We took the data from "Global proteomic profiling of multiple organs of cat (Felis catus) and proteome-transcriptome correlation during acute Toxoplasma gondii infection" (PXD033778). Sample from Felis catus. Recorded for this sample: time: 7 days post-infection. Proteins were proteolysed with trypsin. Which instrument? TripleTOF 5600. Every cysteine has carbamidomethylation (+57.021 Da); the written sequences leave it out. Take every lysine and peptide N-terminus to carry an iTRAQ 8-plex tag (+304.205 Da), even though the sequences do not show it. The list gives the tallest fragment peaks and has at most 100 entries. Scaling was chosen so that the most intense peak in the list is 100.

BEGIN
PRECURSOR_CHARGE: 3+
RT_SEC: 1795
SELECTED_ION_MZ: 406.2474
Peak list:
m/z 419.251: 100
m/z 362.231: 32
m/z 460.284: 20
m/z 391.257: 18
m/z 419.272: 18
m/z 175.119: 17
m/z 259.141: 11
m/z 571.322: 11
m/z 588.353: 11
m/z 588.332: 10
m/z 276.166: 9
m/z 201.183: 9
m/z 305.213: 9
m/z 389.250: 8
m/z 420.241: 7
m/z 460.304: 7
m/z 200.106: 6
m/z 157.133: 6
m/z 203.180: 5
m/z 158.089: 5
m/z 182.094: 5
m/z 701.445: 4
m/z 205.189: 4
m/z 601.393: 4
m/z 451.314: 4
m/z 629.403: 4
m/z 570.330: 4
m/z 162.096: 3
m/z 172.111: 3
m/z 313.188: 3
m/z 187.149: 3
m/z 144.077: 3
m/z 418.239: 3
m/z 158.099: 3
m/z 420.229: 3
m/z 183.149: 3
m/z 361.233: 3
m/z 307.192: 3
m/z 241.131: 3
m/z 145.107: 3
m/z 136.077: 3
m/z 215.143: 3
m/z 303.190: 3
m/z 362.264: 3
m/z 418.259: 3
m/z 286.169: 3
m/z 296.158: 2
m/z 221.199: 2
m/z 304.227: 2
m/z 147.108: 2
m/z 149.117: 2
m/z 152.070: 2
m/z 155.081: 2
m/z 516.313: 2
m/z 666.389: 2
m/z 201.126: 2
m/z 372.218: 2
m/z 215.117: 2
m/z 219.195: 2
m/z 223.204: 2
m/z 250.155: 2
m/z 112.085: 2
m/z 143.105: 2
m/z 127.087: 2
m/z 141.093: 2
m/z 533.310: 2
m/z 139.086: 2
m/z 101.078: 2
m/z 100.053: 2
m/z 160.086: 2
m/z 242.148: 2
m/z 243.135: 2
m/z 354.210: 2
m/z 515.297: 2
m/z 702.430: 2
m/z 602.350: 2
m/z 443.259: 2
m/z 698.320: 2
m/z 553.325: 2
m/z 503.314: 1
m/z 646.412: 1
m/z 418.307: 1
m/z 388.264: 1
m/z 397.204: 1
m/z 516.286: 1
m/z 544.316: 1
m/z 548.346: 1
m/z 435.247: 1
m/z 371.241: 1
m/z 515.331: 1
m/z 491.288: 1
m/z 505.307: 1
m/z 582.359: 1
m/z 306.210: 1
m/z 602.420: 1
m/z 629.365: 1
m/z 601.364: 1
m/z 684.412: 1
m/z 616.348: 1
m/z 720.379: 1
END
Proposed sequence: GGPLQALTR
Estimated confidence: confident, 99%
Mods: only the fixed ones | Monoisotopic mass: 1215.7242 Da | Protein match: Thymopoietin (TMPO, A0ABI7Z763) | Precursor neutral mass: 1215.720 Da | Order taken from the database: none
Peak assignments: 112.09 -> imm(R-NH3), 127.09 -> int GP-CO, 155.08 -> int GP, 158.09 -> y1-NH3, 175.12 -> y1, 242.15 -> int LQ, 259.14 -> y2-NH3, 276.17 -> y2, 305.21 -> tag ion, 313.19 -> int LQA, 362.23 -> b1, 371.24 -> y3-H2O, 372.22 -> y3-NH3, 389.25 -> y3, 391.26 -> a2, 419.25 -> b2, 443.26 -> y4-NH3, 460.28 -> y4, 516.31 -> b3, 570.33 -> y5-H2O, 571.32 -> y5-NH3, 588.35 -> y5, 601.39 -> a4, 629.40 -> b4, 684.41 -> y6-NH3